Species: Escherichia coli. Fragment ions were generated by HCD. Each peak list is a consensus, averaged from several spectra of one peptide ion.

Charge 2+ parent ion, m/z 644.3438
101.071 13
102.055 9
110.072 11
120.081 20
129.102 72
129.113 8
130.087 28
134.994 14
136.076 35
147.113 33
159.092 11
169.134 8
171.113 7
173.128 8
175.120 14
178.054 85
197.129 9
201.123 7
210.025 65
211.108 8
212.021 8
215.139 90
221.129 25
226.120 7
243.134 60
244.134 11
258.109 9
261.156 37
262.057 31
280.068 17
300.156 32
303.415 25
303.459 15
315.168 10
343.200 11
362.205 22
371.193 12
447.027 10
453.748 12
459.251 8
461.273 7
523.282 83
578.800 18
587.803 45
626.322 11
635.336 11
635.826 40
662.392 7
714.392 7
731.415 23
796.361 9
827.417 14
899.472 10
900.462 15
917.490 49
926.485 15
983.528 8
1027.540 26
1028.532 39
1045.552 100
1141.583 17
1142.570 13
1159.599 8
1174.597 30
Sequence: IEGAWNRVTNK [very strong, 99%]
PTMs: none
Elemental formula: C56H90N18O17
Intensity explained: 68%
Bonds covered: 9 of 10
Order taken from the database: N6-R7
Peak labels:
102.055 E immonium
129.102 y1-H2O
129.113 R immonium
130.087 y1-NH3
147.113 y1
159.092 W immonium
173.128 int VT-CO
201.123 int VT
215.139 a2
243.134 b2
244.134 b2 isotope
258.109 int EGA
261.156 y2
300.156 b3
315.168 int VTN
343.200 a4
362.205 y3
371.193 b4
459.251 y7^2+
461.273 y4
523.282 y9^2+
578.800 y10-H2O^2+
587.803 y10^2+
635.336 precursor-H2O^2+
635.826 precursor-NH3^2+
714.392 y6-NH3
731.415 y6
827.417 b7
900.462 y7-NH3
917.490 y7
926.485 b8
1027.540 b9
1028.532 y9-NH3
1045.552 y9
1141.583 b10
1142.570 b10 isotope
1174.597 y10